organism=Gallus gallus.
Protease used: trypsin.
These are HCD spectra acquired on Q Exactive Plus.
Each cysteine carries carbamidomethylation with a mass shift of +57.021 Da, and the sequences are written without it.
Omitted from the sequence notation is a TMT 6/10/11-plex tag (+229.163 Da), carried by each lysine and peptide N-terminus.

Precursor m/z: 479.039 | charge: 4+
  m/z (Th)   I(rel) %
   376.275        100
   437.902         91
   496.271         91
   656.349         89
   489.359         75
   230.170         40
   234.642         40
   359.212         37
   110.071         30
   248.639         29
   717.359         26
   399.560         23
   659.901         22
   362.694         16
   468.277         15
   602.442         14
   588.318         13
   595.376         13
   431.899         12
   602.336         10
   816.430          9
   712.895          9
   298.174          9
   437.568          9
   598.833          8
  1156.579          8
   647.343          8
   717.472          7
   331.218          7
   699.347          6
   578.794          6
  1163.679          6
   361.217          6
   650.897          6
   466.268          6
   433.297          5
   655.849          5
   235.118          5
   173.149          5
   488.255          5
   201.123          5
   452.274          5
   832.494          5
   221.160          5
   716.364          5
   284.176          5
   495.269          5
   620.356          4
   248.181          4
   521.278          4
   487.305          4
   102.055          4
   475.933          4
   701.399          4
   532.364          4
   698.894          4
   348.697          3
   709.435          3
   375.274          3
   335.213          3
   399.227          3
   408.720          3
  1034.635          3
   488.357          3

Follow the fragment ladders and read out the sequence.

Precursor: m/z 479.039; charge: 4+; neutral mass: 1912.127 Da.

Start at 19.018 (water plus a proton) and follow the y series from the C-terminus:
y1 376.275: +357.257 = K(+229.16)
y2 489.359: +113.084 = L/I
y3 602.442: +113.083 = L/I
y4 717.472: +115.030 = D
y5 832.494: +115.022 = D
Whole peptide (MH+) minus the last y ion: 1080.64 = a gap, not read here

The b-ion series, read from the N-terminus, with a start of 1.007 (one proton):
b1 359.212: +358.205 = E with the terminal +229.16
b2 496.271: +137.059 = H

b 496.271 plus y 832.494 differs from the neutral mass plus two protons by 585.38 = a gap, not read here

Putting the steps together: EH[585.38]DDLLK. This is not a full sequence. I and L are not distinguished.

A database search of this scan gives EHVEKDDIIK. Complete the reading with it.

Gap 585.38 -> VEK(tmt) (585.369)
Whole peptide: calculated 1912.124 Da, measured 1912.127.

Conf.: high
Annotated peaks: {"102.055": "immonium E", "110.071": "immonium H", "230.170": "intact tag", "248.639": "b2^2", "298.174": "b3^2", "331.218": "a1", "359.212": "b1", "361.217": "b5^3", "362.694": "b4^2", "376.275": "y1", "399.560": "b6^3", "437.902": "b7^3", "468.277": "a2", "487.305": "internal EK", "489.359": "y2", "496.271": "b2", "588.318": "internal KDD", "595.376": "y6^2", "598.833": "b6^2", "602.336": "internal EKD", "602.442": "y3", "647.343": "b7-H2O^2", "650.897": "y7-H2O^2", "656.349": "b7^2", "659.901": "y7^2", "701.399": "internal VEKD", "709.435": "y8^2", "712.895": "b8^2", "717.359": "internal EKDD", "717.472": "y4", "832.494": "y5"}